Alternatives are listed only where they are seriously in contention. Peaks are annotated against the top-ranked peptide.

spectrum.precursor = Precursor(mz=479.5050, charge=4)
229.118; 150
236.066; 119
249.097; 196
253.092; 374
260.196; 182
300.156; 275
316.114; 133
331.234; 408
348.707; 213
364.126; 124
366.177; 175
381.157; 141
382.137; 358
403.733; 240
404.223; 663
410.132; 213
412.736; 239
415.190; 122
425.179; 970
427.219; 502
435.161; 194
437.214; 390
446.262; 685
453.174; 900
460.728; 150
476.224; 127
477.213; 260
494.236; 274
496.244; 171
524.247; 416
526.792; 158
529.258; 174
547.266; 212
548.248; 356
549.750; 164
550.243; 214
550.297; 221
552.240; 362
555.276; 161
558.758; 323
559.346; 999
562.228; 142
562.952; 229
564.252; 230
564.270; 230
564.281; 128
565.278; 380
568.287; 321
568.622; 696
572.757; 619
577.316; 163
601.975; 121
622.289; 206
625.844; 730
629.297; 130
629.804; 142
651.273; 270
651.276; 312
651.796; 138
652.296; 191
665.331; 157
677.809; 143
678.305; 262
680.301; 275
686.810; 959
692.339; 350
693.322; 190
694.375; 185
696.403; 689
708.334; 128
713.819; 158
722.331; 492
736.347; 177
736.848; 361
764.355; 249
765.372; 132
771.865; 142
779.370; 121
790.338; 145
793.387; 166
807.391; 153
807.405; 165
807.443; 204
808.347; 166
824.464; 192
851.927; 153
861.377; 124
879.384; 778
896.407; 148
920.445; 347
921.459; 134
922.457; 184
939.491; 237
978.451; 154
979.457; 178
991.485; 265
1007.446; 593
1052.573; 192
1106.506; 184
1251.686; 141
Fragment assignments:
ion	m/z
y2	260.196
y3	331.234
y4	446.262
y5	559.346
y6	696.403
y6(2+)	348.707
y7	824.464
y7(2+)	412.736
y8	939.491
y9	1052.573
y9(2+)	526.792
y10(2+)	577.316
y11(2+)	625.844
y12(2+)	694.375
y15(2+)	851.927
y15(3+)	568.287
b6	665.331
y7-NH3	807.443
y7-H2O(2+)	403.733
y7-NH3(2+)	404.223
y8-NH3	922.457
y14-H2O(2+)	807.405
int(VAE)	300.156
int(AED)	316.114
int(EDH-H2O)	364.126
int(HID)	366.177
int(EDH)	382.137
int(PTLD)	427.219
int(HIDA)	437.214
int(AEDH)	453.174
int(LDQH)	494.236
int(PTLDQ)	555.276
int(PTLDQH)	692.339
Potential peptides:
* LVAEDHPTLDQHIDAIK: 99%
PTMs: none
Share of listed intensity explained: 39%
Bonds covered: 12 of 16
From protein: Beta-xylanase (CHGG_03680, Q2H7X4)
Location: 192-208
Species: Chaetomium globosum
Peptide ends: one end was not made by the enzyme
Residues whose order the peaks leave open: L1-V2, A3-D5, I16-K17

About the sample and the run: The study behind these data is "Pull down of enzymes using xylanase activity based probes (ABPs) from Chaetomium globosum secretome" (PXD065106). Organism(s): Chaetomium globosum. Recorded for this sample: material: secretome; medium: Mandels medium with 10 g/L arabinoxylan; extract: streptavidin bead pull-down, tryptic digest. Enzyme: trypsin. Spectra from timsTOF HT.